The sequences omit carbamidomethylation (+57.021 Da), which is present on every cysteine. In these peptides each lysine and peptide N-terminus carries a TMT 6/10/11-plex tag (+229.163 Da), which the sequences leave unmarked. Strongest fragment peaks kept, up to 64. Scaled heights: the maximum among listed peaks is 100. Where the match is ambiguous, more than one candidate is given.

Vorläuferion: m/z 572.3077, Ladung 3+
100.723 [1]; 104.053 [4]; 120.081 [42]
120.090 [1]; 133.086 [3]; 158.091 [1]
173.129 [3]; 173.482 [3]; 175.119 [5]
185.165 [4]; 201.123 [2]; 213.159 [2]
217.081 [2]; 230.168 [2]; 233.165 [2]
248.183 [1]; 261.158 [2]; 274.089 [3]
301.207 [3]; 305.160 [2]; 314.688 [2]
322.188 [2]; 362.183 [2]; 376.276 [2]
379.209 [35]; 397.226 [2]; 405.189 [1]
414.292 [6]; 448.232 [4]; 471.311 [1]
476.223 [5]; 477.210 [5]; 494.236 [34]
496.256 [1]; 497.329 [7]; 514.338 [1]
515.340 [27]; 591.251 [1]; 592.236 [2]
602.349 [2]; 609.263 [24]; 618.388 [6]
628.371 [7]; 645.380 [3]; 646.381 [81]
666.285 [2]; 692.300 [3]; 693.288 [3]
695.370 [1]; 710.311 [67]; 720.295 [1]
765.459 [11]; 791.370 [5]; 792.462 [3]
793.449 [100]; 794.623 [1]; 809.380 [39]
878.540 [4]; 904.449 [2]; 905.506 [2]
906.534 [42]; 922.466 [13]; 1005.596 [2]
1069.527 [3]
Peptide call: ALTMFLVTDDGFR
Probability: 99%
Other candidates: none in contention
Modified residues: only the fixed ones
Elemental formula: C75[13C]4H124N17[15N]O22S
Calculated monoisotopic mass: 1713.8963 Da
Bond coverage: 12 of 12
From protein: FAS1 domain-containing protein (CHLRE_09g394200v5, A0A2K3DDA0)
Protein positions: 63-75
Organism: Chlamydomonas reinhardtii
Neutral mass: 1713.901 Da
Order not shown by the fragments: none
Annotated peaks:
175.119  y1
322.188  y2
379.209  y3
494.236  y4
609.263  y5
710.311  y6
809.380  y7
405.189  y7++
922.466  y8
1069.527  y9
301.207  b1
414.292  b2
515.340  b3
646.381  b4
793.449  b5
906.534  b6
1005.596  b7
158.091  y1-NH3
305.160  y2-NH3
362.183  y3-NH3
476.223  y4-H2O
477.210  y4-NH3
591.251  y5-H2O
592.236  y5-NH3
692.300  y6-H2O
693.288  y6-NH3
791.370  y7-H2O
904.449  y8-H2O
497.329  b3-H2O
628.371  b4-H2O
618.388  a4
765.459  a5
878.540  a6
173.129  internal-VT-CO
185.165  internal-LV-CO
201.123  internal-VT
213.159  internal-LV
217.081  internal-TD
233.165  internal-FL-CO
261.158  internal-FL
104.053  imm. M
120.081  imm. F
230.168  intact tag

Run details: Species sampled: Chlamydomonas reinhardtii. Recorded for this sample: material: extracellular vesicles from culture medium. The protein sample was treated with trypsin for digestion. Acquisition details: instrument Orbitrap Fusion, fragmentation HCD.